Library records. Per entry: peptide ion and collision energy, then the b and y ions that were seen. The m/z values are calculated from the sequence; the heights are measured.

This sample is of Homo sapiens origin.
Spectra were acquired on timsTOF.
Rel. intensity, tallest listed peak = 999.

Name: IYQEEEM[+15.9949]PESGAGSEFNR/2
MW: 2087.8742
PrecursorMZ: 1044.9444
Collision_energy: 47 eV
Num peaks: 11
436.230 262 y3+
565.273 337 y4+
663.298 175 b5+
709.326 225 y6+
792.341 293 b6+
837.385 94 y8+
924.417 381 y9+
939.376 450 b7+
1036.429 999 b8+
1053.460 125 y10+
1150.512 306 y11+

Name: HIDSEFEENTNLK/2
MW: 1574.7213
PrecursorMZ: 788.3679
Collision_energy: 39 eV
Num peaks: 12
366.177 343 b3+
475.287 256 y4+
582.252 393 b5+
718.373 412 y6+
729.320 194 b6+
847.416 418 y7+
858.363 999 b7+
994.484 287 y8+
1210.559 250 y10+
1316.539 125 b11+
1325.586 425 y11+
1438.670 512 y12+

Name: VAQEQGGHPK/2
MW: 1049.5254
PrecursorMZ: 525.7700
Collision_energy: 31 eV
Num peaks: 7
244.166 495 y2+
299.171 641 b3+
495.267 733 y5+
623.326 999 y6+
752.369 669 y7+
807.374 358 b8+
880.427 559 y8+

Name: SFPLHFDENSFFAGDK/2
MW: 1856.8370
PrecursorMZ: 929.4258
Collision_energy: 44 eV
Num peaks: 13
390.198 571 y4+
445.245 999 b4+
537.267 820 y5+
582.303 440 b5+
684.335 678 y6+
729.372 416 b6+
771.367 357 y7+
885.410 630 y8+
973.441 939 b8+
1014.453 809 y9+
1129.480 309 y10+
1276.548 619 y11+
1413.607 559 y12+

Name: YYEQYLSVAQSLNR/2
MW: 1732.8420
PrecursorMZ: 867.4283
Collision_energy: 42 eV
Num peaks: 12
327.134 178 b2+
402.246 581 y3+
456.177 635 b3+
489.278 627 y4+
584.235 999 b4+
617.337 85 y5+
688.374 658 y6+
747.298 511 b5+
787.442 837 y7+
860.383 163 b6+
874.474 914 y8+
987.558 643 y9+

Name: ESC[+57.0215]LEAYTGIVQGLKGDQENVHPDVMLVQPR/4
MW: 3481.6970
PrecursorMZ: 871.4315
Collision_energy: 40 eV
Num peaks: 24
377.113 999 b3+
400.230 618 y3+
499.299 450 y4+
527.789 427 y9++
596.319 884 y10++
612.383 145 y5+
619.239 84 b5+
690.276 595 b6+
702.874 442 y12++
743.423 343 y6+
767.396 602 y13++
831.425 572 y14++
842.492 92 y7+
917.449 397 y16++
957.519 313 y8+
981.497 595 y17++
1038.039 366 y18++
1054.571 366 y9+
1066.549 579 y19++
1130.579 511 y20++
1180.113 397 y21++
1191.630 69 y10+
1236.655 420 y22++
1265.166 404 y23++

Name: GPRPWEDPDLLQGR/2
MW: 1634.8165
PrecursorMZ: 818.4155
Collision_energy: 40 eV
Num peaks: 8
311.183 462 b3+
408.235 999 b4+
586.367 394 y5+
723.357 340 b6+
798.447 462 y7+
838.384 386 b7+
1042.516 280 y9+
1050.464 68 b9+

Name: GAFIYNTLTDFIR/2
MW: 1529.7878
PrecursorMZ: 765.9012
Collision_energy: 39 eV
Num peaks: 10
276.134 999 b3+
389.218 637 b4+
435.271 94 y3+
550.298 621 y4+
651.346 370 y5+
764.430 456 y6+
865.478 472 y7+
979.521 677 y8+
981.504 401 b9+
1142.584 354 y9+

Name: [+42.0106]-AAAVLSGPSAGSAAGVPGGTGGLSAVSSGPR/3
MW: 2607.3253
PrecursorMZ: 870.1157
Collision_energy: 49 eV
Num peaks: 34
185.092 438 b2+
256.129 534 b3+
329.193 338 y3+
355.198 999 b4+
416.225 280 y4+
468.282 553 b5+
503.257 165 y5+
555.314 254 b6+
573.299 85 y13++
601.810 342 y14++
602.326 223 y6+
612.335 292 b7+
650.336 653 y15++
673.363 81 y7+
709.388 211 b8+
728.381 273 y17++
760.395 795 y8+
799.418 327 y19++
867.457 227 b10+
871.445 35 y21++
873.479 304 y9+
930.500 257 y10+
987.522 119 y11+
999.006 204 y24++
1027.517 284 y25++
1082.548 177 b13+
1088.569 35 y12+
1127.575 158 y27++
1145.591 211 y13+
1202.612 188 y14+
1299.665 542 y15+
1398.734 207 y16+
1455.755 35 y17+
1621.818 165 b20+

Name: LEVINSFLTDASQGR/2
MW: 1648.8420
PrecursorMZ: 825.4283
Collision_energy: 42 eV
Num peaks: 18
232.140 184 y2+
243.134 650 b2+
342.202 337 b3+
447.231 502 y4+
455.286 478 b4+
518.268 478 y5+
569.329 411 b5+
633.295 398 y6+
656.361 300 b6+
734.343 662 y7+
803.430 386 b7+
847.427 674 y8+
916.514 61 b8+
994.495 638 y9+
1017.562 392 b9+
1081.527 999 y10+
1195.570 435 y11+
1308.654 564 y12+